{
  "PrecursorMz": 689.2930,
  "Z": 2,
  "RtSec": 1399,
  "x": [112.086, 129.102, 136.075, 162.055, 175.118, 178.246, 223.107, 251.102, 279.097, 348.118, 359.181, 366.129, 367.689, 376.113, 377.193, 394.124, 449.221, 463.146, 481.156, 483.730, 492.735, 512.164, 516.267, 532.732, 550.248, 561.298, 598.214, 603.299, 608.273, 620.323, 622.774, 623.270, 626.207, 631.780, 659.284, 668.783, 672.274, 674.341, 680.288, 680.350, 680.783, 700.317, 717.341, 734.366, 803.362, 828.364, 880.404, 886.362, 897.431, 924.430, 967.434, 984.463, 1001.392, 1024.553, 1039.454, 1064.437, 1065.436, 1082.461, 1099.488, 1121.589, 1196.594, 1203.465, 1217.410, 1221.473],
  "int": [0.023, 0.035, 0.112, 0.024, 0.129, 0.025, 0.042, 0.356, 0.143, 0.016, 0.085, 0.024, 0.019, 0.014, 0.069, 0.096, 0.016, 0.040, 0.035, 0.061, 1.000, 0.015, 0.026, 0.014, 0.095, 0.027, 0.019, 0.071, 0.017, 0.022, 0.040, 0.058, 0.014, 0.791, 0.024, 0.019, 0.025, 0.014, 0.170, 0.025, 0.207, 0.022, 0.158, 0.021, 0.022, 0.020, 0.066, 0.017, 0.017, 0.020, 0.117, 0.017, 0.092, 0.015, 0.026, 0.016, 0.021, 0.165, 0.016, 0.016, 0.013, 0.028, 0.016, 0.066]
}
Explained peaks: y1 = 175.118; y2 = 377.193; y4 = 620.323; y5 = 734.366; y5^2+ = 367.689; y6 = 897.431; y6^2+ = 449.221; y7 = 984.463; y7^2+ = 492.735; y8 = 1099.488; y8^2+ = 550.248; y9^2+ = 631.780; b2 = 279.097; b3 = 394.124; b4 = 481.156; b8 = 1001.392; b9 = 1203.465; y2-18 = 359.181; y3-17 = 516.267; y4-17 = 603.299; y5-17 = 717.341; y6-17 = 880.404; y7-17 = 967.434; y7-18^2+ = 483.730; y8-17 = 1082.461; y9-18^2+ = 622.774; y9-17^2+ = 623.270; b3-18 = 376.113; b4-18 = 463.146; b5-18 = 626.207; a2 = 251.102; a3 = 366.129; precursor-18^2+ = 680.288; precursor-17^2+ = 680.783; immonium R-17 = 112.086; immonium Y = 136.075
Top hit: DYDSYNSRW[Oxidation]R [0.90]
Modifications: oxidation on W9 | Elemental formula: C59H80N18O21 | Theoretical neutral mass: 1376.5745 Da | Precursor mass error: -2.2 ppm | Share of listed intensity explained: 87% | Backbone bonds with an ion: 8 of 9 | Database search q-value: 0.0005 | Observed mass: 1376.571 Da | Order not shown by the fragments: S7-R8

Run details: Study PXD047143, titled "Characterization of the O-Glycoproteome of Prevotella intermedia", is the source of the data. organism=Prevotella intermedia ATCC 25611 = DSM 20706. enzyme=trypsin. The spectra were recorded on Orbitrap Fusion Lumos.